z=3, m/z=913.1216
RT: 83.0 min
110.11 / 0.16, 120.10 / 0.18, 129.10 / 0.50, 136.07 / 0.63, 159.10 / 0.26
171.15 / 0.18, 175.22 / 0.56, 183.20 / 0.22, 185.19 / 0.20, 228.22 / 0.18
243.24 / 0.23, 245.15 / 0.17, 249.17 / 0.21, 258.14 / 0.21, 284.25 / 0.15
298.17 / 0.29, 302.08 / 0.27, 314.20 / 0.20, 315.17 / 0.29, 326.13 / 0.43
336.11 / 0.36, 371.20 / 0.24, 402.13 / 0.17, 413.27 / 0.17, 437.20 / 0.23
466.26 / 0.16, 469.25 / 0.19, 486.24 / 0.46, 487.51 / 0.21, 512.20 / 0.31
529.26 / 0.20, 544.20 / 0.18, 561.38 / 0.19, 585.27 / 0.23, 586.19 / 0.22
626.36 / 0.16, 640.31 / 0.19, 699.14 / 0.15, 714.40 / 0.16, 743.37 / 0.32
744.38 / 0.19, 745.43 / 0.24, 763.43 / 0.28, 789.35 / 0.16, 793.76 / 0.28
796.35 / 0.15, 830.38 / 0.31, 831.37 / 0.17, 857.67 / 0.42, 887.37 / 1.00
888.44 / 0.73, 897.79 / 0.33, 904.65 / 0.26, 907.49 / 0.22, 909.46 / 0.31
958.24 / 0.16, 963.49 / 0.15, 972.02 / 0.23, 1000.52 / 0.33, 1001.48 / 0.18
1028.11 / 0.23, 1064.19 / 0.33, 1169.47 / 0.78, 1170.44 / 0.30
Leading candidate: YGDEFALEVKPC(cam)LSQIGSGSLPVDR, confident
Modifications: carbamidomethylation on C12
Calculated mass: 2736.3429 Da
Precursor mass error: +0.0 ppm
Bonds covered: 11 of 24
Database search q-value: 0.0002
Order taken from the database: Y1-D3, E4-A6, E8-V9, P11-Q15, G19-L21, P22-D24
Labelled peaks:
175.22 y1
486.24 y4
743.37 y7
830.38 y8
887.37 y9
1000.52 y10
793.76 y15(2+)
857.67 y16(2+)
1028.11 y19(2+)
336.11 b3
796.35 b7
371.20 y3-18
469.25 y4-17
120.10 imm F
136.07 imm Y
744.38 y7 M+1
831.37 y8 M+1
888.44 y9 M+1
1001.48 y10 M+1

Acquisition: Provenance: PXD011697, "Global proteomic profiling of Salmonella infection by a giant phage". The sample derives from Salmonella phage SPN3US. Experimental condition: material: cells; medium: M9CA medium with glucose. Protease: trypsin. Mass spectrometer used: Orbitrap Fusion Lumos. Fragment m/z values are accurate only to about 0.5.